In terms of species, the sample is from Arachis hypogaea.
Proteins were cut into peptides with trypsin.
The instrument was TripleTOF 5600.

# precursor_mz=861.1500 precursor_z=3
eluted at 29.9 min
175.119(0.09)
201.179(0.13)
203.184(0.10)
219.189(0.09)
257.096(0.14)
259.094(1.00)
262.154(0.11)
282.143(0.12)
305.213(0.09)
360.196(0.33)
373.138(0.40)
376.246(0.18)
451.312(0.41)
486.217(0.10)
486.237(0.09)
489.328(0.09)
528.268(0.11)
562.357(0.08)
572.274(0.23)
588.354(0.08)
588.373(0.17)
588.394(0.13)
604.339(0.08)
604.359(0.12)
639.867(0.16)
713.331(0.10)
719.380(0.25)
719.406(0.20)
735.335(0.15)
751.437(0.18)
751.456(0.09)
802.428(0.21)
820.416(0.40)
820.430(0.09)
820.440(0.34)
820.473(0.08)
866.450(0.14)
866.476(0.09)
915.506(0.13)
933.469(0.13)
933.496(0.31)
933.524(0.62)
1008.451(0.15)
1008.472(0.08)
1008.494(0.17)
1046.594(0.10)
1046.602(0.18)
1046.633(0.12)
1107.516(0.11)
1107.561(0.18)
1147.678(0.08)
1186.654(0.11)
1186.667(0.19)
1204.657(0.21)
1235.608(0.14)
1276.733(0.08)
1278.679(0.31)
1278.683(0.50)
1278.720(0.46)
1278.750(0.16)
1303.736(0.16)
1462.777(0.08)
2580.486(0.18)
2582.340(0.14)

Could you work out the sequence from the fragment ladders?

The neutral mass calculated from the precursor m/z 861.1500 and charge 3+ is 2580.428 Da.

The y ions, taken from the C-terminus, build up from water plus a proton (19.018):
y1 451.312: +432.294 = K(+304.21)
y2 588.373: +137.061 = H
y3 751.437: +163.064 = Y
y4 866.476: +115.039 = D
From the final y ion to the full peptide (MH+): 1714.96 = a gap that this step does not resolve

b ladder as read from the N-terminus, with a proton (1.007) as the base:
b1 376.246: +375.239 = A with the terminal +304.21
b2 489.328: +113.082 = L/I
b3 604.359: +115.031 = D
b4 719.380: +115.021 = D
b5 820.440: +101.060 = T
b6 933.524: +113.084 = L/I
b7 1046.602: +113.078 = L/I
b9 1204.657: +158.055 = maybe A + S, or G + T; order not shown
b10 1303.736: +99.079 = V

Given the precursor mass, the b ion at 1303.736 and the y ion at 866.476 break bonds that are 412.23 apart: a gap that this step does not resolve

From these steps alone: [iTRAQ8plex]-ALDDTLL<gap 158.055>V<gap 412.23>DYHK[iTRAQ8plex]. Leu and Ile weigh the same, so both are written L.

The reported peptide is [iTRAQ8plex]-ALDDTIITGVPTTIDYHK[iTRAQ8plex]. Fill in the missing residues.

158.055 Da is TG, whose residues add up to 158.069.
412.23 Da is PTTI, whose residues add up to 412.232.
Peptide mass: 2580.426 Da (calculated).

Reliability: very high
Assignments:
  451.31 y(1)
  588.37 y(2)
  751.44 y(3)
  866.48 y(4)
  1278.68 y(8)
  376.25 b(1)
  489.33 b(2)
  604.36 b(3)
  719.38 b(4)
  820.44 b(5)
  933.52 b(6)
  1046.60 b(7)
  1204.66 b(9)
  1303.74 b(10)
  802.43 b(5)-H2O
  915.51 b(6)-H2O
  1186.67 b(9)-H2O
  305.21 tag ion